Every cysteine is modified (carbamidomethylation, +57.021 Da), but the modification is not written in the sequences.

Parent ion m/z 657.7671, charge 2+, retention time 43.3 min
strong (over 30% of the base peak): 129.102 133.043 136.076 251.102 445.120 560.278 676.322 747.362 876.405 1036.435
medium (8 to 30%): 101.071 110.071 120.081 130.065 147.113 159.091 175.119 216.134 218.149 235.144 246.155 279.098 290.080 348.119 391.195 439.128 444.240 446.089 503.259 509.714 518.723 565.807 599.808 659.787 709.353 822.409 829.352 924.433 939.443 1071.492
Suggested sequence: DYCEADGLSER (0.99)
Mods: only the fixed ones
Precursor mass error: +0.2 ppm
Organism: Rattus norvegicus
Measured neutral mass: 1313.520 Da
Peak labels: 133.04 immonium C(cam), 136.08 immonium Y, 175.12 y1, 251.10 a2, 279.10 b2, 290.08 int CE, 391.20 y3, 439.13 b3, 509.71 y9-H2O²⁺, 518.72 y9²⁺, 676.32 y6, 747.36 y7, 876.41 y8, 1036.44 y9

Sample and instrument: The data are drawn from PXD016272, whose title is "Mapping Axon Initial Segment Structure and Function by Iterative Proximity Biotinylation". The sample analysed here came from Rattus norvegicus. Proteolytic enzyme: trypsin. Fragmented using HCD.